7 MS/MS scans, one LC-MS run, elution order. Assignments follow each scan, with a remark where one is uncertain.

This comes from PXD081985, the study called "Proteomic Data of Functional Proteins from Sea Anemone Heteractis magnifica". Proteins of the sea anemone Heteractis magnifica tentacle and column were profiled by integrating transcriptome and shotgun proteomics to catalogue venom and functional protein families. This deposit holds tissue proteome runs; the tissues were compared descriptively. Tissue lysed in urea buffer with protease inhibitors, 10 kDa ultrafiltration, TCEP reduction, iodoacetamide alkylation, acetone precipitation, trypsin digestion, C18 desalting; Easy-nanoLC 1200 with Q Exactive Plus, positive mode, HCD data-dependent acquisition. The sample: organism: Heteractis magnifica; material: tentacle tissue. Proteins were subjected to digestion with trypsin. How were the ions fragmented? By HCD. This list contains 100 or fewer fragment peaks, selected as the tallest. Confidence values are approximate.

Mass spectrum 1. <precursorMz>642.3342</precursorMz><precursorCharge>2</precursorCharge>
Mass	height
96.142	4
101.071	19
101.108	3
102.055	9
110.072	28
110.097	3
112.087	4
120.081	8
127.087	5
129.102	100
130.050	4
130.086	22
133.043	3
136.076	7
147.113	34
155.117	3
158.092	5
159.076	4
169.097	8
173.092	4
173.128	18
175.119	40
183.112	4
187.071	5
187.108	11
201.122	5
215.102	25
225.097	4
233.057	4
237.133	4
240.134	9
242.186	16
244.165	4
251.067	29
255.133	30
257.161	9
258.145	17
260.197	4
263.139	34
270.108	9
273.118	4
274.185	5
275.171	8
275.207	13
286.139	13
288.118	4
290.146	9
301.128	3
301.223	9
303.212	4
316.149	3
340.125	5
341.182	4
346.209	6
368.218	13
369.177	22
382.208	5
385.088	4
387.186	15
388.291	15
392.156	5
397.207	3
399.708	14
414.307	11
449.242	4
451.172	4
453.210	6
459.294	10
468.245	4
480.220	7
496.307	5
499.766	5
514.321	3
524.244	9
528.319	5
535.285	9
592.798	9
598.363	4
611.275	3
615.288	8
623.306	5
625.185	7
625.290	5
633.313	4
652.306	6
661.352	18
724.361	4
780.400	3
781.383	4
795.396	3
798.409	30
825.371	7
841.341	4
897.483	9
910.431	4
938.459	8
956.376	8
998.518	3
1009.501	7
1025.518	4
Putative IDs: {"VDATVHSDLAQK": "almost certain"}
Matched peaks: 101.071 -> Q immonium, 101.108 -> K immonium, 110.072 -> H immonium, 129.102 -> y1-H2O, 130.086 -> y1-NH3, 147.113 -> y1, 187.108 -> a2, 215.102 -> b2, 257.161 -> y2-H2O, 258.145 -> a3, 270.108 -> int(DAT-H2O), 275.171 -> y2, 286.139 -> b3, 288.118 -> int(DAT), 316.149 -> int(SDL), 340.125 -> int(HSD), 346.209 -> y3, 369.177 -> b4-H2O, 387.186 -> b4, 399.708 -> y7^2, 449.242 -> y8^2, 453.210 -> int(HSDL), 459.294 -> y4, 468.245 -> b5-H2O, 499.766 -> y9^2, 535.285 -> y10^2, 592.798 -> y11^2, 661.352 -> y6, 780.400 -> y7-H2O, 781.383 -> y7-NH3, 798.409 -> y7, 825.371 -> b8, 897.483 -> y8, 938.459 -> b9, 998.518 -> y9, 1009.501 -> b10

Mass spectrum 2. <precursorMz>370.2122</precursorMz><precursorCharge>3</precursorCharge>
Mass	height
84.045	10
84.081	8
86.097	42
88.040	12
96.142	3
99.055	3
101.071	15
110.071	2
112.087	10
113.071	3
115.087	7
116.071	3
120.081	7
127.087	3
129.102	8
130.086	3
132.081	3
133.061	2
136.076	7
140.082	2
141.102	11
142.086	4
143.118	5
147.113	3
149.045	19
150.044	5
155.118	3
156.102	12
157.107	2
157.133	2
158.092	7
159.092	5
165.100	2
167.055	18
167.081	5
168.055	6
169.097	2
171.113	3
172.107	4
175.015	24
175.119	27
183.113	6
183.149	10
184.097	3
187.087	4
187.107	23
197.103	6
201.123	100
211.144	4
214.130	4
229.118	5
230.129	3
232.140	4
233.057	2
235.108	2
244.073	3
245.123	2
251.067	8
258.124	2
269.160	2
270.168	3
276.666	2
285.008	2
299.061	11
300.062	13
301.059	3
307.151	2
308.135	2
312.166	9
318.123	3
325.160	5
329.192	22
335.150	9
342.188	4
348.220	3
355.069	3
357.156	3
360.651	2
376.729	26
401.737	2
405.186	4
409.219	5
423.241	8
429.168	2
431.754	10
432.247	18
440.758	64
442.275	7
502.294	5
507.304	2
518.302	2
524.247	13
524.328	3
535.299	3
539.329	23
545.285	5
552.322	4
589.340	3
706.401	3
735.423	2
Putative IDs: {"DIQGRPLPGR": "almost certain"}
Matched peaks: 84.045 -> Q-NH3 immonium, 86.097 -> L/I immonium, 88.040 -> a1, 101.071 -> Q immonium, 112.087 -> R-NH3 immonium, 157.107 -> y1-H2O, 158.092 -> y1-NH3, 165.100 -> y3^2, 175.119 -> y1, 183.149 -> int(PL-CO), 201.123 -> a2, 211.144 -> int(PL), 214.130 -> y2-H2O, 229.118 -> b2, 232.140 -> y2, 270.168 -> y5^2, 312.166 -> y3-NH3, 329.192 -> y3, 342.188 -> int(QGR), 348.220 -> y6^2, 376.729 -> y7^2, 432.247 -> y8-NH3^2, 440.758 -> y8^2, 442.275 -> y4, 539.329 -> y5, 735.423 -> y7-NH3

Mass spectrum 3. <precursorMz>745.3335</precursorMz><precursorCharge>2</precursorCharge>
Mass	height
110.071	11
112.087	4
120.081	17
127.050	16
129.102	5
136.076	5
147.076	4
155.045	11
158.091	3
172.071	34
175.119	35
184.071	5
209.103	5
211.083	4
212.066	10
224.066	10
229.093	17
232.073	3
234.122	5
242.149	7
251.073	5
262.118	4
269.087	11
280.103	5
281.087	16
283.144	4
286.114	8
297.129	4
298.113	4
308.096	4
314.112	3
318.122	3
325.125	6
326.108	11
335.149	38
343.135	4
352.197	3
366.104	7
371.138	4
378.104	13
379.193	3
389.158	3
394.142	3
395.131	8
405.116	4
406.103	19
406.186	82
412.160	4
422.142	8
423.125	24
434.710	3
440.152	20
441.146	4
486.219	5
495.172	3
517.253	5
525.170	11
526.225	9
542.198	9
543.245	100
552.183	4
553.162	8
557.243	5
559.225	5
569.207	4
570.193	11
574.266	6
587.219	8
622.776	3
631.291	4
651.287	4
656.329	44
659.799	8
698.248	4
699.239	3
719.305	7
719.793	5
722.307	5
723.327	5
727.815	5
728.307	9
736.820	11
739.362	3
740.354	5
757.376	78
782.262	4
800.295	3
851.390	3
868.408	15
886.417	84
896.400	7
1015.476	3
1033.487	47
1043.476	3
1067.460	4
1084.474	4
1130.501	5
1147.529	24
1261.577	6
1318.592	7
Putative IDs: {"GNGNNFETLHAC[Carbamidomethyl]R": "almost certain"}
Matched peaks: 110.071 -> H immonium, 112.087 -> R-NH3 immonium, 120.081 -> F immonium, 155.045 -> b2-NH3, 158.091 -> y1-NH3, 172.071 -> b2, 175.119 -> y1, 209.103 -> int(HA), 211.083 -> b3-H2O, 212.066 -> b3-NH3, 229.093 -> b3, 232.073 -> int(AC[Carbamidomethyl]), 234.122 -> int(NF-CO), 262.118 -> int(NF), 286.114 -> int(NGN), 318.122 -> y2-NH3, 325.125 -> b4-H2O, 326.108 -> b4-NH3, 335.149 -> y2, 343.135 -> b4, 352.197 -> int(TLH), 379.193 -> y6^2, 389.158 -> y3-NH3, 406.186 -> y3, 434.710 -> y7-H2O^2, 440.152 -> b5-NH3, 517.253 -> y8^2, 543.245 -> y4, 574.266 -> y9^2, 587.219 -> b6-NH3, 622.776 -> y10-NH3^2, 631.291 -> y10^2, 651.287 -> y11-NH3^2, 656.329 -> y5, 659.799 -> y11^2, 736.820 -> precursor-NH3^2, 739.362 -> y6-H2O, 740.354 -> y6-NH3, 757.376 -> y6, 868.408 -> y7-H2O, 886.417 -> y7, 1015.476 -> y8-H2O, 1033.487 -> y8, 1067.460 -> b10-NH3, 1084.474 -> b10, 1130.501 -> y9-NH3, 1147.529 -> y9, 1261.577 -> y10, 1318.592 -> y11

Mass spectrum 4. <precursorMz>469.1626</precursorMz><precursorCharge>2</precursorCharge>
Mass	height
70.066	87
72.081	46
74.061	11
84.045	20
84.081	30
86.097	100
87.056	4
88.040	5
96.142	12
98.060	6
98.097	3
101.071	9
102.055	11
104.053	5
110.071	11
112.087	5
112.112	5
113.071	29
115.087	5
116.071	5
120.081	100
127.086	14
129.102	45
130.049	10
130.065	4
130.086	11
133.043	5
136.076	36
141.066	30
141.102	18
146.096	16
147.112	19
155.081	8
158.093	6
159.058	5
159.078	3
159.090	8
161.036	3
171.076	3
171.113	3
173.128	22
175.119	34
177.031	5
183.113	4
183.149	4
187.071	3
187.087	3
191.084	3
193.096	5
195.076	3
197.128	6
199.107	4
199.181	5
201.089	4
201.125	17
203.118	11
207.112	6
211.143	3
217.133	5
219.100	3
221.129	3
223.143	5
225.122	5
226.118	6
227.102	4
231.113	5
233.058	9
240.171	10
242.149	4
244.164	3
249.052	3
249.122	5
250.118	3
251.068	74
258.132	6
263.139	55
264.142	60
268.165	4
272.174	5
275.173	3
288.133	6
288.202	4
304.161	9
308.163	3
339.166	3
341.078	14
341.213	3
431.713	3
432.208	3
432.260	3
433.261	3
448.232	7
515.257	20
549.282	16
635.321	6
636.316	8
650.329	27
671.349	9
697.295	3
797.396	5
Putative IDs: no peptide assigned

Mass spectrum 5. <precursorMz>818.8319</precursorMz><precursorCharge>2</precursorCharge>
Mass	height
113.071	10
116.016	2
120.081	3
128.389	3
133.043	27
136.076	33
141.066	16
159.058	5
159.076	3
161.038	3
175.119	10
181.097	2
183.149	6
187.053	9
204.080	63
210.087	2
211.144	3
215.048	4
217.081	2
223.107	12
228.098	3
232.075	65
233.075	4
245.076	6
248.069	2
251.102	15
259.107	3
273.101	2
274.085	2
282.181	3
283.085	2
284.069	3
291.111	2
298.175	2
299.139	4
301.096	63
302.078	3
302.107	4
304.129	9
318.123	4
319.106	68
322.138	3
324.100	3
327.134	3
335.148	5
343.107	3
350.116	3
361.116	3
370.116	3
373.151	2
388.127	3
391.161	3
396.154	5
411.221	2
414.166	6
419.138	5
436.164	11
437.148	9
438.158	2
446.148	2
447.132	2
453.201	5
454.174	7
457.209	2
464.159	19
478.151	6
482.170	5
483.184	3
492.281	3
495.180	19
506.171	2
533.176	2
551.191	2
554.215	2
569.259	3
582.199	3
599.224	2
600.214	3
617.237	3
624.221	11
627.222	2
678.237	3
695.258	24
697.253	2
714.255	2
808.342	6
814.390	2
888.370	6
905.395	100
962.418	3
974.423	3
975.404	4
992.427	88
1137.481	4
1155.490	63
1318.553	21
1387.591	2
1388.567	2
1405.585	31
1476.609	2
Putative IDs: {"C[Carbamidomethyl]ASYYSPIAEC[Carbamidomethyl]C[Carbamidomethyl]R": "almost certain"}
Matched peaks: 133.043 -> a1, 136.076 -> Y immonium, 141.066 -> int(AS-H2O), 159.076 -> int(AS), 175.119 -> y1, 183.149 -> int(PI-CO), 204.080 -> a2, 211.144 -> int(PI), 223.107 -> int(SY-CO), 232.075 -> b2, 251.102 -> int(SY), 282.181 -> int(PIA), 291.111 -> a3, 298.175 -> int(SPI), 299.139 -> int(YY-CO), 301.096 -> b3-H2O, 304.129 -> int(ASY-H2O), 318.123 -> y2-NH3, 319.106 -> b3, 322.138 -> int(ASY), 327.134 -> int(YY), 335.148 -> y2, 343.107 -> int(AEC[Carbamidomethyl]-H2O), 361.116 -> int(AEC[Carbamidomethyl]), 396.154 -> int(SYY-H2O), 411.221 -> int(PIAE), 414.166 -> int(SYY), 453.201 -> y7^2, 454.174 -> a4, 464.159 -> b4-H2O, 478.151 -> y3-NH3, 482.170 -> b4, 495.180 -> y3, 624.221 -> y4, 627.222 -> b5-H2O, 678.237 -> y5-NH3, 695.258 -> y5, 714.255 -> b6-H2O, 808.342 -> y6, 888.370 -> y7-NH3, 905.395 -> y7, 974.423 -> y8-H2O, 975.404 -> y8-NH3, 992.427 -> y8, 1137.481 -> y9-H2O, 1155.490 -> y9, 1318.553 -> y10, 1388.567 -> y11-NH3, 1405.585 -> y11, 1476.609 -> y12

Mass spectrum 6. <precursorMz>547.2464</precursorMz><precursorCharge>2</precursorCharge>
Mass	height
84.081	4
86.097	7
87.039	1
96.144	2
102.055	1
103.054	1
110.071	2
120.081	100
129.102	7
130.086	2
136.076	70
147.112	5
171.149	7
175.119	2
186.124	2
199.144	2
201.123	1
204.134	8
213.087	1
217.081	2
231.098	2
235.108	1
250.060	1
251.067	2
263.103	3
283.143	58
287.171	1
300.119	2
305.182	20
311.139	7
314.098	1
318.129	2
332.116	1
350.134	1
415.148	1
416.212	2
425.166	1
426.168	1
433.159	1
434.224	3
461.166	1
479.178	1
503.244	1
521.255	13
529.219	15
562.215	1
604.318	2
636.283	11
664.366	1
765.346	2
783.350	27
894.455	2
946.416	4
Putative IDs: {"FYFDSETGK": "almost certain"}
Matched peaks: 84.081 -> K-NH3 immonium, 102.055 -> E immonium, 120.081 -> F immonium, 129.102 -> y1-H2O, 130.086 -> y1-NH3, 136.076 -> Y immonium, 147.112 -> y1, 186.124 -> y2-H2O, 204.134 -> y2, 213.087 -> int(ET-H2O), 217.081 -> int(SE), 231.098 -> int(ET), 235.108 -> int(FD-CO), 263.103 -> int(FD), 283.143 -> a2, 287.171 -> y3-H2O, 300.119 -> int(SET-H2O), 305.182 -> y3, 311.139 -> b2, 318.129 -> int(SET), 350.134 -> int(FDS), 416.212 -> y4-H2O, 426.168 -> int(YFD), 433.159 -> int(DSET), 434.224 -> y4, 479.178 -> int(FDSE), 503.244 -> y5-H2O, 521.255 -> y5, 636.283 -> y6, 765.346 -> y7-H2O, 783.350 -> y7, 946.416 -> y8

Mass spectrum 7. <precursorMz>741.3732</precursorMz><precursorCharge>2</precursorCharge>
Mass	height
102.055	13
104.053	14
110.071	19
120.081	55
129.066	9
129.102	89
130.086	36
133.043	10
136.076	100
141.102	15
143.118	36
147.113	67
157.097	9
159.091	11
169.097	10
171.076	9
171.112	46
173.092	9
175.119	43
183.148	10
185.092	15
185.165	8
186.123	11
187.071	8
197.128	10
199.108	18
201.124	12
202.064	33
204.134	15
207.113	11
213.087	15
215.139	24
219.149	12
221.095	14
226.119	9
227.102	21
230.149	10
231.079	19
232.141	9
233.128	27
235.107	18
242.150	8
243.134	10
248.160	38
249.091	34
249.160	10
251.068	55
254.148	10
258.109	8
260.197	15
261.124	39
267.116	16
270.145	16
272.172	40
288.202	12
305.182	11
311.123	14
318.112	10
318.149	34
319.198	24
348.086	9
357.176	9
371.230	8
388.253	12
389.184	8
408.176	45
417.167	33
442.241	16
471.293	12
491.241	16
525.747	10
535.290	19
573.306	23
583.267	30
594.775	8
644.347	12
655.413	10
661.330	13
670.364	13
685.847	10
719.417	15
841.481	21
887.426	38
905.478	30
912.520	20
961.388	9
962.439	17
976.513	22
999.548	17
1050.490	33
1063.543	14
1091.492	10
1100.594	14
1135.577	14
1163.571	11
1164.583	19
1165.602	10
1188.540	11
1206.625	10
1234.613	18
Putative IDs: {"GIM[Oxidation]TSAGEAM[Oxidation]LQIK": "highly likely"}
Matched peaks: 102.055 -> E immonium, 104.053 -> M immonium, 129.102 -> y1-H2O, 130.086 -> y1-NH3, 143.118 -> a2, 147.113 -> y1, 171.112 -> b2, 254.148 -> b3-CH4SO, 260.197 -> y2, 318.149 -> b3, 371.230 -> y3-NH3, 388.253 -> y3, 655.413 -> y6-CH4SO, 719.417 -> y6, 841.481 -> y8-CH4SO, 905.478 -> y8, 976.513 -> y9, 999.548 -> y10-CH4SO, 1063.543 -> y10, 1100.594 -> y11-CH4SO, 1164.583 -> y11